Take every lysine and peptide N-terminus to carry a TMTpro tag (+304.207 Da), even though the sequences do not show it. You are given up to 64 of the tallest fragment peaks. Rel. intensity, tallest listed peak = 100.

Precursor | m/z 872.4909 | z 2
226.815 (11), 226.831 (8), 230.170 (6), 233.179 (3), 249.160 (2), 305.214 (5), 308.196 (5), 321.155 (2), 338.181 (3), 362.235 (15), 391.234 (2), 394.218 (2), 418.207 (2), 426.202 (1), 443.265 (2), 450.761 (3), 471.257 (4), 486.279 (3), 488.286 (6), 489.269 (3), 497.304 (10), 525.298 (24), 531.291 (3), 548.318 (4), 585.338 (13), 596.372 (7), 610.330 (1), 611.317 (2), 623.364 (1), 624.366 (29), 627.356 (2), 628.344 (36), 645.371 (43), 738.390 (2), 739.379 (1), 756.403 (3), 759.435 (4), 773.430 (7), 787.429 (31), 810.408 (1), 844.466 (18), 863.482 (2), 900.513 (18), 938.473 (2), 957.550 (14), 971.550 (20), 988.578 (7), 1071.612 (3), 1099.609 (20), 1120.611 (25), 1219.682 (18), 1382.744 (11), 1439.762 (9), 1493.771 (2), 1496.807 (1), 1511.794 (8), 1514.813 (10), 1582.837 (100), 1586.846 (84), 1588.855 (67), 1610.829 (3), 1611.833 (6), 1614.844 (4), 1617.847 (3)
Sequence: GYVYIAQPPLYR
Probability correct: 99%
Lower-ranked matches: nothing close
Mods: only the fixed ones
Calculated monoisotopic mass: 1742.9680 Da
Precursor mass error: -0.4 ppm
Explained intensity: 50%
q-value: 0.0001
Protein's organism: Bdellovibrio bacteriovorus
What each peak is:
| m/z | ion |
|---|---|
| 305.214 | tag ion |
| 308.196 | internal PPL |
| 321.155 | y2-NH3 |
| 338.181 | y2 |
| 362.235 | b1 |
| 426.202 | internal YVY |
| 471.257 | internal PPLY |
| 497.304 | a2 |
| 525.298 | b2 |
| 531.291 | y4-NH3 |
| 548.318 | y4 |
| 596.372 | a3 |
| 624.366 | b3 |
| 628.344 | y5-NH3 |
| 645.371 | y5 |
| 756.403 | y6-NH3 |
| 759.435 | a4 |
| 773.430 | y6 |
| 787.429 | b4 |
| 844.466 | y7 |
| 863.482 | parent-H2O++ |
| 900.513 | b5 |
| 957.550 | y8 |
| 971.550 | b6 |
| 1071.612 | a7 |
| 1099.609 | b7 |
| 1120.611 | y9 |
| 1219.682 | y10 |
| 1382.744 | y11 |

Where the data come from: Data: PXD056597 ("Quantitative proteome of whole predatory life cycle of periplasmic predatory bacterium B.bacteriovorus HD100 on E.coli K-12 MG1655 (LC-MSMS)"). The origin of the sample is Bdellovibrio bacteriovorus HD100. Sample conditions: strain: HD100 and K-12 MG1655; material: cell pellet; genotype: wild type; medium: Ca/HEPES buffer. The digesting enzyme was trypsin. Data were collected on Orbitrap Fusion Lumos.